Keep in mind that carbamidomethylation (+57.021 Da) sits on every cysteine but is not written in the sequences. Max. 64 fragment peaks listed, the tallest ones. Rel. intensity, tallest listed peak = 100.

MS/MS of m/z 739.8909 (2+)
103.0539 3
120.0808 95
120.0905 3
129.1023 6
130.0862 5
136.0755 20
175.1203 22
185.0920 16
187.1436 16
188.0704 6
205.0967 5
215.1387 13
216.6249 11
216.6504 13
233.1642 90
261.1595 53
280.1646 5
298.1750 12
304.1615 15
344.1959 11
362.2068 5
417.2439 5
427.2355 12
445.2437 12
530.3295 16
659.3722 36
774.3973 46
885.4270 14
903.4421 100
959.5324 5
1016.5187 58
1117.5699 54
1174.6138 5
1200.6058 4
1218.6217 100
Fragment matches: y1 at 175.1203; y2 at 304.1615; y3 at 417.2439; y4 at 530.3295; y5 at 659.3722; y6 at 774.3973; y7 at 903.4421; y8 at 1016.5187; y9 at 1117.5699; y10 at 1218.6217; b2 at 261.1595; b3 at 362.2068; y7-H2O at 885.4270; y10-H2O at 1200.6058; b3-H2O at 344.1959; b4-H2O at 445.2437; a2 at 233.1642; int LT-CO at 187.1436; int LT at 215.1387; Imm-F at 120.0808
Candidates, best first: {"FLTTIEDELIER": 0.99}
Formula: C66H107N15O23; Calculated monoisotopic mass: 1477.7664 Da; Matched intensity: 86%; Cleavages seen: 10 of 11; Protein match: Aspartate--tRNA ligase 2 (aspS2, Q8DRV9)

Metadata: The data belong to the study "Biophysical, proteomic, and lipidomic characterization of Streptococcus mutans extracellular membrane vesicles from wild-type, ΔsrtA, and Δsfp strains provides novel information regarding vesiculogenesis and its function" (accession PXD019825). Taxon: Streptococcus mutans serotype C. Experimental condition: material: cytoplasmic membrane; medium: Terleckyj defined medium; genotype: sfp deletion. Digest: trypsin. Instrument = Q Exactive HF.